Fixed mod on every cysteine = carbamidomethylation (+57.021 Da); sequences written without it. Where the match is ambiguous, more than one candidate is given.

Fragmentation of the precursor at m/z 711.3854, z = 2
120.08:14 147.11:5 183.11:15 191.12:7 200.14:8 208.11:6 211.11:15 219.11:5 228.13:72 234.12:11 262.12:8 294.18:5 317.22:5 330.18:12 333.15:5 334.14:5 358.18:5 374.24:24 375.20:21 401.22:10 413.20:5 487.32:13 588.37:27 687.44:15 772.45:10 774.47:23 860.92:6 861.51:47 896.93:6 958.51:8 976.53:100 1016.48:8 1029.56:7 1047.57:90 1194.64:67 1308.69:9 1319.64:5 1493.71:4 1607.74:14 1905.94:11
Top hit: LNFADSSVTLGGIK
Match probability: 0.99
PTMs: none; Monoisotopic mass: 1420.7562 Da; Error: +0.0 ppm; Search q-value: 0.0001; Protein: glutamine--fructose-6-phosphate transaminase (isomerizing) (LOC113492741, A0A7E5VD55); Precursor neutral mass: 1420.756 Da
Peak labels:
  120.08 Imm-F
  147.11 y1
  191.12 int. FA-CO
  200.14 a2
  211.11 b2-NH3
  219.11 int. FA
  228.13 b2
  234.12 int. NF-CO
  262.12 int. NF
  317.22 y3
  333.15 int. NFA
  334.14 int. FAD
  358.18 b3-NH3
  374.24 y4
  375.20 b3
  487.32 y5
  588.37 y6
  687.44 y7
  774.47 y8
  861.51 y9
  958.51 y10-H2O
  976.53 y10
  1029.56 y11-H2O
  1047.57 y11
  1194.64 y12
  1308.69 y13

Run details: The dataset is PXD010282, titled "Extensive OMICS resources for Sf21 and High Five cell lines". Organisms in this study: Spodoptera frugiperda and Trichoplusia ni. Digestion was done with trypsin. Charge deconvolution was applied to those fragments whose charge was readable.